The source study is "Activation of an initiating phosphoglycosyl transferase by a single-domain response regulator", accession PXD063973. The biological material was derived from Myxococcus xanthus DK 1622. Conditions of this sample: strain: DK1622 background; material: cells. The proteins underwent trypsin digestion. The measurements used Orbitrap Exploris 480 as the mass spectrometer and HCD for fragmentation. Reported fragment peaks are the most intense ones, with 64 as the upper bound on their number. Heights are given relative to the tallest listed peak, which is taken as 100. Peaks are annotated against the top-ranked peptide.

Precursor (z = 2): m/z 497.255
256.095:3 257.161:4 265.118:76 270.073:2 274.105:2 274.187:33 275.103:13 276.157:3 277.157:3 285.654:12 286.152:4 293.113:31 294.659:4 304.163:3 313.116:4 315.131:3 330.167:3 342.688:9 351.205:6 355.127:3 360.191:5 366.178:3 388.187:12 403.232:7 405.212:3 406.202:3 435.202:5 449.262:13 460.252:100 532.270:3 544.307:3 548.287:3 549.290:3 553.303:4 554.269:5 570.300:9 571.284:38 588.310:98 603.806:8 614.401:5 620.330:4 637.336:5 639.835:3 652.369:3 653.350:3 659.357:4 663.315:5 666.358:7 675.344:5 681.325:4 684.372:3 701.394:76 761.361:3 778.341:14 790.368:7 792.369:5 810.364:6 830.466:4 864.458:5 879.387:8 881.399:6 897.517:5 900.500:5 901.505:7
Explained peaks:
257.161 y2-NH3
265.118 a2
274.187 y2
275.103 b2-H2O
277.157 int YL
285.654 y5-H2O^2
293.113 b2
294.659 y5^2
315.131 int QGE
342.688 y6-NH3^2
388.187 b3-H2O
403.232 y3
405.212 int YLQ
460.252 y4
570.300 y5-H2O
571.284 y5-NH3
588.310 y5
684.372 y6-NH3
701.394 y6
864.458 y7
Match: EYLQGEVR (confidence 99%)
Modified residues: none; Share of listed intensity explained: 72%; Bond coverage: 6 of 7; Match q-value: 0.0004; Source protein: Non-ribosomal peptide synthetase (MXAN_4296, Q1D4F2); Protein positions: 251-258; Organism: Myxococcus xanthus; Order not fixed by the main ion series: V7-R8